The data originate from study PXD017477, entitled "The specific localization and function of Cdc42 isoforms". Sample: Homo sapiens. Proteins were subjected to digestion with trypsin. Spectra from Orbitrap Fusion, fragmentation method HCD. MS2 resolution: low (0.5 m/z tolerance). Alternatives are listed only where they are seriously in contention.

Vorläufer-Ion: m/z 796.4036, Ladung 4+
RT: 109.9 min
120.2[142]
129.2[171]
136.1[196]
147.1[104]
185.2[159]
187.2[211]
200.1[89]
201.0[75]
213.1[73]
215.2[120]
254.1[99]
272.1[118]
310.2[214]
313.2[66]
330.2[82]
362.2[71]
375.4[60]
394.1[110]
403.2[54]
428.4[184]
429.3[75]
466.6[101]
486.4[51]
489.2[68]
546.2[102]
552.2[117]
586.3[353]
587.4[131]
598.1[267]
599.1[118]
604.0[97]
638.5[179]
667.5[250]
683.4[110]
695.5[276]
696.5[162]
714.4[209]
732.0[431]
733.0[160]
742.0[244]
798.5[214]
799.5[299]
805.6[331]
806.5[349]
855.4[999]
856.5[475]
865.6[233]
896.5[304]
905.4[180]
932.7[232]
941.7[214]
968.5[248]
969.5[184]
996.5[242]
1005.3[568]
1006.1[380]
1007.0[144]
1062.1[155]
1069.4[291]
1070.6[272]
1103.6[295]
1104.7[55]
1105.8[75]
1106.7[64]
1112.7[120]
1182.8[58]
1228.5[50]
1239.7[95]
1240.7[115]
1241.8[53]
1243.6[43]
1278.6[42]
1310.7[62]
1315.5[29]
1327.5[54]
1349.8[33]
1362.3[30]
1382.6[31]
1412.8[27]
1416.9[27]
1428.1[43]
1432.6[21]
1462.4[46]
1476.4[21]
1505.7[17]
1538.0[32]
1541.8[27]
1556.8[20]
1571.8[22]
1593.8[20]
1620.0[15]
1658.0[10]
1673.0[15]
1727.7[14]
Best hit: LSSLSDPVSERRVGEQDSAPTQEKPTSPGK (prob. 0.99)
Mods: none
Molecular formula: C132H220N40O51
Theoretical neutral mass: 3181.5851 Da
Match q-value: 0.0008
Protein's organism: Homo sapiens
Observed mass: 3181.585 Da
Order not shown by the fragments: L1-V8, S9-E15, Q16-S18, A19-T21, Q22-E23, S27-G29
Matched peaks:
586.3  y6
806.5  b15 2+
799.5  b8
932.7  b26 3+
187.2  y2-NH3
714.4  y7
129.2  y1-H2O
587.4  y6 M+1
1240.7  y12
147.1  y1
489.2  y5
1241.8  y12 M+1
486.4  y9 2+
1382.6  y26-H2O 2+
1432.6  b27-H2O 2+